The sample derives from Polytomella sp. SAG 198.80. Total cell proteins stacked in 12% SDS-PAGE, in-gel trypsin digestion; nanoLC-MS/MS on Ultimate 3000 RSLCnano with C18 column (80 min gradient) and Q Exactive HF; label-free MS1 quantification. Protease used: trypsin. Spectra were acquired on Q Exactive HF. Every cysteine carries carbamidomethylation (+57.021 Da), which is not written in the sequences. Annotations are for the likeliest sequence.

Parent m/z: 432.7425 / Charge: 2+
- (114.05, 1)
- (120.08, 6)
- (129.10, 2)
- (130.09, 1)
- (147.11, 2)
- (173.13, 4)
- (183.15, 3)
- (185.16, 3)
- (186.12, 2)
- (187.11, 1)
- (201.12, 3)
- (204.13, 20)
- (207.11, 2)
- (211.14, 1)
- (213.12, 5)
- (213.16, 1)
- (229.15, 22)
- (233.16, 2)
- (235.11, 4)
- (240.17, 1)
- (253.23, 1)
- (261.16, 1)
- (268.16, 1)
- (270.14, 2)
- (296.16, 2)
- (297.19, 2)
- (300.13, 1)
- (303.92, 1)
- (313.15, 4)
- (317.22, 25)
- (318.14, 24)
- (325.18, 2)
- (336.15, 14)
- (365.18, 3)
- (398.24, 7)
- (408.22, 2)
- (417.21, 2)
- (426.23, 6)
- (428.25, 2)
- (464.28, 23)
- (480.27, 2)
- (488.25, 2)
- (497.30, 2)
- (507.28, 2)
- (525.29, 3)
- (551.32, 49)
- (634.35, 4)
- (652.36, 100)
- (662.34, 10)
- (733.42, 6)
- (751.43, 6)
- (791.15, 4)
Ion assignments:
y1 +K	147.11
y2 +G	204.13
y3 +L	317.22
y4 +F	464.28
y5 +S	551.32
y6 +T	652.36
y7 +V	751.43
b1 +[Acetyl]-A	114.05
b2 +V	213.12
y1-18	129.10
y1-17	130.09
y2-18	186.12
y2-17	187.11
y6-18	634.35
y7-18	733.42
b3-18	296.16
internal-VT-28	173.13
internal-VT	201.12
internal-SF-28	207.11
internal-FL-28	233.16
internal-SF	235.11
internal-FL	261.16
internal-TSF-18	318.14
internal-TSF	336.15
F immonium	120.08
Best candidate: [Acetyl]-AVTSFLGK (very high)
Modified residues: acetylation on the N-terminus
Elemental formula: C40H65N9O12
Intensity explained: 77%
Order not fixed by the main ion series: none